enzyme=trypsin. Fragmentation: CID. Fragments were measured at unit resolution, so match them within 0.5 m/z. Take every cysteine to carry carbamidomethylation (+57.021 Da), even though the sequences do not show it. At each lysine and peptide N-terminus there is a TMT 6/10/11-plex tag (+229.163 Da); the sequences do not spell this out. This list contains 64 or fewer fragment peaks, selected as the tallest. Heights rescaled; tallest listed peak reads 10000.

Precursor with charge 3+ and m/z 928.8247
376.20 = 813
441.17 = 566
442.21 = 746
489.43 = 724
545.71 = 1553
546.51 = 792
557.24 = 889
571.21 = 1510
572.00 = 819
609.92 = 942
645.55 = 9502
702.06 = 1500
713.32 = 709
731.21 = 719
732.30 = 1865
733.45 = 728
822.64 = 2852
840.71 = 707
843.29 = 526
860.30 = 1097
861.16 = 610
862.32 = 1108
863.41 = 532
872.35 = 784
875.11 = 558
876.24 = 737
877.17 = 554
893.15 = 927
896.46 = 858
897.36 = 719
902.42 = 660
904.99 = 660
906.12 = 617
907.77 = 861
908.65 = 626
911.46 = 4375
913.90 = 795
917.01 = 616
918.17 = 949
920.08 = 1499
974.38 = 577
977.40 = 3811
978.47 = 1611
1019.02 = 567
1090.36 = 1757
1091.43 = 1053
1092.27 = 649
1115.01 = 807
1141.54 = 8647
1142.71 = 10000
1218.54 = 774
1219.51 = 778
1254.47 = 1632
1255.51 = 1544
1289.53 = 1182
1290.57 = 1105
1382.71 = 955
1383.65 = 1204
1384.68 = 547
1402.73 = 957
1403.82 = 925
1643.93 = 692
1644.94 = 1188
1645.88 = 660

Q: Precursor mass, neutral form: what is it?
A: It comes to 2783.452 Da, via (m/z − 1.00728) × 3.

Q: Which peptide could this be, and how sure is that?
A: LVDSSMDIQAIQLPALQYQHER [0.99]

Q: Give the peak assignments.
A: 441.17 -> y3; 442.21 -> b2; 545.71 -> b8^2; 557.24 -> b3; 571.21 -> y9^2; 609.92 -> b9^2; 645.55 -> b10^2; 702.06 -> b11^2; 713.32 -> b5-H2O; 731.21 -> b5; 732.30 -> y5; 733.45 -> y5+i; 822.64 -> b13^2; 843.29 -> y6-NH3; 860.30 -> y6; 861.16 -> y6+i; 862.32 -> b6; 863.41 -> b6+i; 977.40 -> b7; 978.47 -> b7+i; 1090.36 -> b8; 1091.43 -> b8+i; 1115.01 -> y19^2; 1141.54 -> y9; 1218.54 -> b9; 1254.47 -> y10; 1255.51 -> y10+i; 1289.53 -> b10; 1290.57 -> b10+i; 1382.71 -> y11; 1402.73 -> b11; 1403.82 -> b11+i; 1643.93 -> b13

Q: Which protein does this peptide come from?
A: Phospholipid-transporting ATPase ABCA3 (ABCA3, Q99758), residues 842 to 863.

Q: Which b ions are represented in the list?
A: b2, b3, b5, b6, b7, b8, b9, b10, b11 and b13.

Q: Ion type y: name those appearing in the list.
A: y3, y5, y6, y9, y10, y11 and y19.